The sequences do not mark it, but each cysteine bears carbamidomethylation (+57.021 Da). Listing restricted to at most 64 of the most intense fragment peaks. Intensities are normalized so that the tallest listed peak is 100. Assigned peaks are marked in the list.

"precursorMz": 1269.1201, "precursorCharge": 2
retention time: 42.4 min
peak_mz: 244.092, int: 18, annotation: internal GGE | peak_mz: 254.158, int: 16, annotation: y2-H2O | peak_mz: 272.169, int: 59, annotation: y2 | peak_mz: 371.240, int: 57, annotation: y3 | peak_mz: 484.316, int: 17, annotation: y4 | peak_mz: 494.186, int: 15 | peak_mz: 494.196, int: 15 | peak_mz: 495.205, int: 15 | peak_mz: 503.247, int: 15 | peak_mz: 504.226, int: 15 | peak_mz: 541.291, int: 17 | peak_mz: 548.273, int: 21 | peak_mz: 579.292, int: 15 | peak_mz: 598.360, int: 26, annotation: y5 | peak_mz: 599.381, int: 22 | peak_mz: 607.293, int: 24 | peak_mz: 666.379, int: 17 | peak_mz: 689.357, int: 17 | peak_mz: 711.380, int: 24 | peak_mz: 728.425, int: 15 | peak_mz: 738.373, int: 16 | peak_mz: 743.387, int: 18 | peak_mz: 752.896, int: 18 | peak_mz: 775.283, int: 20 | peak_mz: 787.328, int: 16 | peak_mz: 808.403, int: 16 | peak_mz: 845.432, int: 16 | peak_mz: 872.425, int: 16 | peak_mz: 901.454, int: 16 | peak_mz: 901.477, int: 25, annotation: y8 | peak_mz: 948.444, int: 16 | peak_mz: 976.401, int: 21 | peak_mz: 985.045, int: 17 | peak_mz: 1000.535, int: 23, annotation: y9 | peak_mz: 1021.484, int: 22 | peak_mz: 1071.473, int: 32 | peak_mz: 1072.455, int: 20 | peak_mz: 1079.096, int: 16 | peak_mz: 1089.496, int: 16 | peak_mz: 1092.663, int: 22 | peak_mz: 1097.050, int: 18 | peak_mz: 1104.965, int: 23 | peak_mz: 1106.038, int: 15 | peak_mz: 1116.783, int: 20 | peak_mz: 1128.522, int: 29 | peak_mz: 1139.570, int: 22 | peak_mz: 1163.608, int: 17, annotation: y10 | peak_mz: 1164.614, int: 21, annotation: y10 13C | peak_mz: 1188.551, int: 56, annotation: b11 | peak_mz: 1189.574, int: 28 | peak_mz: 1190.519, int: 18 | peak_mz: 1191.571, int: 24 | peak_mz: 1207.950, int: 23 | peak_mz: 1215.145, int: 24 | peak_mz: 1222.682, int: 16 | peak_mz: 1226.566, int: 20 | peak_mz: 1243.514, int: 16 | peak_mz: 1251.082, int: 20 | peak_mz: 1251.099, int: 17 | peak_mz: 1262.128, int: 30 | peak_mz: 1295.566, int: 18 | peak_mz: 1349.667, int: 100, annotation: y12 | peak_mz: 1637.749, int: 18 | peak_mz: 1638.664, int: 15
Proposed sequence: ALVIGGEACMWGEYVDSTNLVPR
Conf.: probable
Molecular formula: C111H173N29O35S2 | Calculated mass: 2536.2090 Da | Intensity explained: 30% | Species: Mus musculus

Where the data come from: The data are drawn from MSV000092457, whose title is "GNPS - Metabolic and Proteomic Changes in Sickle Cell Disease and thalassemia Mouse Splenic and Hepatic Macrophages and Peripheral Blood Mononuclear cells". Sample origin: Mus musculus. Conditions of this sample: material: spleen macrophages; health: beta-thalassemia; genotype: Hbbth3/+ (heterozygous beta1/beta2 globin deletion). Digested with trypsin. The mass spectrometer used for acquisition was timsTOF Pro 2.